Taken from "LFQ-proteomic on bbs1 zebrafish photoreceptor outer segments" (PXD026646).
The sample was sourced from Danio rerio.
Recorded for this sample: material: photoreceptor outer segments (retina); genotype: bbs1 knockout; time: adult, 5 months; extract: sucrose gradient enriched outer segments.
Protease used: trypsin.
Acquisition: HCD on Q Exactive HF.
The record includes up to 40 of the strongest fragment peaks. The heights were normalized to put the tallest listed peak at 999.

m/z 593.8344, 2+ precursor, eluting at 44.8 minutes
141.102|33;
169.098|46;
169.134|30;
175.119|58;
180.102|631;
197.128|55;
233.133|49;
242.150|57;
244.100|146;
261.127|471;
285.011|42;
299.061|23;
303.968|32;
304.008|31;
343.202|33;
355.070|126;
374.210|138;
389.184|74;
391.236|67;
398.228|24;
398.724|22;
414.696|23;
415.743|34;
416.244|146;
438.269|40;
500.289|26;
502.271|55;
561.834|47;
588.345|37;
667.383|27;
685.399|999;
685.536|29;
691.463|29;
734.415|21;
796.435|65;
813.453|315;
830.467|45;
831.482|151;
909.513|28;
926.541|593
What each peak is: {"y1": 175.119, "y6": 588.345, "y7": 685.399, "y7^2": 343.202, "y8": 813.453, "y9": 926.541, "b2": 261.127, "b3": 374.210, "b4": 502.271, "y7-H2O": 667.383, "y8-NH3": 796.435, "y8-H2O^2": 398.228, "y8-NH3^2": 398.724, "y9-NH3": 909.513, "b2-CH4SO": 197.128, "b4-CH4SO": 438.269, "a2": 233.133, "p-CH4SO^2": 561.834, "internal IQ": 242.150, "internal M(ox)IQ": 389.184}
Hits:
1) IM(ox)IQPTAAAVR - 0.99
Mods: oxidation on M2 | Calculated mass: 1185.6540 Da | Error: +0.2 ppm | Intensity explained: 65% | Taxon: Danio rerio | Observed mass: 1185.654 Da | Residues whose order the peaks leave open: I1-M2, T6-V10